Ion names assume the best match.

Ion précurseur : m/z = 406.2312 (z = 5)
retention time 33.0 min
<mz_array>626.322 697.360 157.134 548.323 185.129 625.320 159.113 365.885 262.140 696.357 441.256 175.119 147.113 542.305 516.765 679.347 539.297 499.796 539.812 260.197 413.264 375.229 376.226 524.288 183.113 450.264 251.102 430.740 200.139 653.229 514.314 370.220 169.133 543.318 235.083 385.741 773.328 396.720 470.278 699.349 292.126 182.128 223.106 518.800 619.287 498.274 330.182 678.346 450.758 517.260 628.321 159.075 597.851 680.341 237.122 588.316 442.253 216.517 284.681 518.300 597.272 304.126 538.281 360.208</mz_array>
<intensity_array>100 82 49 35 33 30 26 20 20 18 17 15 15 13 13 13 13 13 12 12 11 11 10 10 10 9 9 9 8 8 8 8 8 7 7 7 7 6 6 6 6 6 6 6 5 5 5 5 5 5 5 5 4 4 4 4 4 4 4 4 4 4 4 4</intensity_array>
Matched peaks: 175.12 (y1), 365.89 (y9^3), 370.22 (b4), 385.74 (y6^2), 413.26 (a5), 441.26 (b5), 450.26 (y7^2), 498.27 (y4-NH3), 499.80 (y8^2), 514.31 (a6), 539.81 (y9-NH3^2), 542.31 (b6), 548.32 (y9^2)
Leading candidate: RVGGATYQVPVEVRPSRR [99%]
Chemical formula: C87H147N31O25
Calculated monoisotopic mass: 2026.1184 Da
Precursor error: +0.6 ppm
Matched intensity: 21%
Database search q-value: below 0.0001

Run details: Proteolysis: trypsin. Fragmentation was carried out by HCD, with Q Exactive HF-X as the instrument.